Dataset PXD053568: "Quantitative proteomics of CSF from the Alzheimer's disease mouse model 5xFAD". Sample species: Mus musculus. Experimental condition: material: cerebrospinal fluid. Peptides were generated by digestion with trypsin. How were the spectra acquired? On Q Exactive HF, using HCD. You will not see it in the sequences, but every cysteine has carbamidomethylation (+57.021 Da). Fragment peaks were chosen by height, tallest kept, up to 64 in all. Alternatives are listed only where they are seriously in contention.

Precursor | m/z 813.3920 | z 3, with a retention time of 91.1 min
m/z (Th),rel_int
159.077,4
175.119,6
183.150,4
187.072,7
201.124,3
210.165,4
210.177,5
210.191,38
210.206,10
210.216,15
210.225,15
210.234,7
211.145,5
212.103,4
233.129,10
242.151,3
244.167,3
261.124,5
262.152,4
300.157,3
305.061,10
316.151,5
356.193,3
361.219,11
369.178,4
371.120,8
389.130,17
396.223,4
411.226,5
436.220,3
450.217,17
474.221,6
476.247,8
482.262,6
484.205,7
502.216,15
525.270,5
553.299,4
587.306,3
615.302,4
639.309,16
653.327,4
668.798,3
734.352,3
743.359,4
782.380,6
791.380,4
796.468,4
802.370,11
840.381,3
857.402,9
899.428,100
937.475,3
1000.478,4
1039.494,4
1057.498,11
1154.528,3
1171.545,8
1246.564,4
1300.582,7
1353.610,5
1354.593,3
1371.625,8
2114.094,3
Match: ADSDILQNPLAENGTPYYDVSR (secure, 99%)
Mods: none | Chemical formula: C105H160N28O39 | Calculated mass: 2437.1397 Da | Precursor error: +5.9 ppm | Intensity explained: 70% | Bond coverage: 18 of 21 | Protein match: VIP peptides (Vip, P32648) | Protein positions: 56-77 | Observed mass: 2437.154 Da | Order not fixed by the main ion series: A1-D2, S3-D4, P9-L10
What each peak is:
| m/z | ion |
|---|---|
| 159.077 | a2 |
| 175.119 | y1 |
| 183.150 | int PL-CO |
| 187.072 | b2 |
| 211.145 | int PL |
| 212.103 | int NP |
| 233.129 | int PY-CO |
| 242.151 | int LQ |
| 261.124 | int PY |
| 262.152 | y2 |
| 316.151 | int SDI |
| 356.193 | int LQN |
| 361.219 | y3 |
| 371.120 | b4-H2O |
| 389.130 | b4 |
| 396.223 | int NPLA |
| 411.226 | int PLAE |
| 450.217 | y7 2+ |
| 474.221 | a5 |
| 476.247 | y4 |
| 484.205 | b5-H2O |
| 502.216 | b5 |
| 525.270 | int PLAEN |
| 587.306 | a6 |
| 615.302 | b6 |
| 639.309 | y5 |
| 743.359 | b7 |
| 782.380 | y14-H2O 2+ |
| 791.380 | y14 2+ |
| 802.370 | y6 |
| 840.381 | b8-NH3 |
| 857.402 | b8 |
| 899.428 | y7 |
| 1000.478 | y8 |
| 1039.494 | y9-H2O |
| 1057.498 | y9 |
| 1171.545 | y10 |
| 1300.582 | y11 |
| 1353.610 | y12-H2O |
| 1354.593 | y12-NH3 |
| 1371.625 | y12 |